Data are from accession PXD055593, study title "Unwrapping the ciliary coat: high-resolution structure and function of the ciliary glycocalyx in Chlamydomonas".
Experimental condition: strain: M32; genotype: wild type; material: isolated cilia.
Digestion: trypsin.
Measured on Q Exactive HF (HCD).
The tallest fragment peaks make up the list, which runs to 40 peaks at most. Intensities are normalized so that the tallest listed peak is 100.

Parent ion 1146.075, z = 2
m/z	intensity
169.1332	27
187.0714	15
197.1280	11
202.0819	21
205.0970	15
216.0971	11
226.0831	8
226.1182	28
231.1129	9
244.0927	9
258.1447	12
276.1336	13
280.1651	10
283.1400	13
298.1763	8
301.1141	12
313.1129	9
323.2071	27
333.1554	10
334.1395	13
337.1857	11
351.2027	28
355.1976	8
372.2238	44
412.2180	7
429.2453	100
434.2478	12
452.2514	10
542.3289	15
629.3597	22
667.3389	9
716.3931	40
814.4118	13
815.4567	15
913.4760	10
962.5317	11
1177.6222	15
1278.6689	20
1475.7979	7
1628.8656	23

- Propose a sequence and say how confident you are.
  {"GAFGENSPGPVTSQFVSSIGPQK": "confident"}

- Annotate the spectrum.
  429.2453 [y_4] | 372.2238 [y_3] | 716.3931 [y_7] | 351.2027 [internal PGPV] | 226.1182 [internal PQ] | 169.1332 [internal PV-CO] | 1628.8656 [y_16] | 629.3597 [y_6] | 202.0819 [internal NS] | 1278.6689 [y_12] | 542.3289 [y_5] | 205.0970 [internal FG] | 187.0714 [internal GE] | 815.4567 [y_8] | 1177.6222 [y_11] | 276.1336 [b_3] | 334.1395 [internal FGE] | 283.1400 [internal GPQ] | 258.1447 [y_2-NH3] | 301.1141 [internal GEN] | 962.5317 [y_9] | 197.1280 [internal PV] | 216.0971 [internal SQ] | 333.1554 [b_4] | 452.2514 [internal PGPVT] | 280.1651 [internal PVT-H2O] | 244.0927 [internal EN] | 298.1763 [internal PVT] | 226.0831 [internal EN-H2O] | 355.1976 [y_3-NH3] | 412.2180 [y_4-NH3]

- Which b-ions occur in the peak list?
  b3 and b4.

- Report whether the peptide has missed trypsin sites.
  Missed sites: 0.

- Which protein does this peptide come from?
  Uncharacterized protein (CHLRE_06g261900v5, A8HXB8), residues 242 to 264.

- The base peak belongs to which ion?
  The ion at m/z 429.2453 is y_4, corresponding to the last 4 residues (GPQK), charge 1+.